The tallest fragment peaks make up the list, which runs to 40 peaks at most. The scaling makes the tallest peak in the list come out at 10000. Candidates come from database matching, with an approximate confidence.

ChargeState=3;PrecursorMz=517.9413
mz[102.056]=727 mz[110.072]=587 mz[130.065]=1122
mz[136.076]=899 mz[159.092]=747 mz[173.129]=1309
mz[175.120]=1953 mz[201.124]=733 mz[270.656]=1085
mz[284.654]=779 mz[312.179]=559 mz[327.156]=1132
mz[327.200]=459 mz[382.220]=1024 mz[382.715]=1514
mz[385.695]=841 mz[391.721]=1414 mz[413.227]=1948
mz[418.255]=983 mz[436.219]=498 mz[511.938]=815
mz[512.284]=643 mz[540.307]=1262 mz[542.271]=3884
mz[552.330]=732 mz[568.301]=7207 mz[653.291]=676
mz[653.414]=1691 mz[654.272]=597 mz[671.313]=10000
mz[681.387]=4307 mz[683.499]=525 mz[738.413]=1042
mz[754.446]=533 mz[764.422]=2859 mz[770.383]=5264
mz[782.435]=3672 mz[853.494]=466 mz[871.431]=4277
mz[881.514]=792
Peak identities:
175.120 → y1
312.179 → y2
413.227 → y3
542.271 → y4
671.313 → y5
770.383 → y6
385.695 → y6^2
871.431 → y7
436.219 → y7^2
382.220 → b4
568.301 → b5
284.654 → b5^2
681.387 → b6
782.435 → b7
391.721 → b7^2
327.156 → y5-18^2
764.422 → b7-18
382.715 → b7-18^2
540.307 → a5
511.938 → prec-18^3
173.129 → internal TV-28
201.124 → internal TV
102.056 → E immonium
110.072 → H immonium
159.092 → W immonium
Suggested sequence: RPAGWLTVEETHR - 99%
Molecular formula: C68H106N22O20 | Calculated mass: 1550.7954 Da | Share of listed intensity explained: 83% | Cleavages seen: 9 of 12 | Protein: Adenosylcobinamide kinase (SAMN02745219_00359, A0A1M6B9N3) | Measured neutral mass: 1550.802 Da

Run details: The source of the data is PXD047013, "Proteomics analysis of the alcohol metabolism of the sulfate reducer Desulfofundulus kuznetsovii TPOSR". Source species: Desulfofundulus sp. TPOSR. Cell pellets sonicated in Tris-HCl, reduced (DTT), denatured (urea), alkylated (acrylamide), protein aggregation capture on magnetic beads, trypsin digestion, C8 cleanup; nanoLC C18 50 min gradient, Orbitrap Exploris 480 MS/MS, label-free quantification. Conditions of this sample: strain: TPOSR (DSM 110707); genome: GCF_011393055.1; material: cells; treatment: lactate (20 mM) as electron donor; time: mid-exponential phase. The protein sample was treated with trypsin for digestion. How were the spectra acquired? On Orbitrap Exploris 480, using HCD.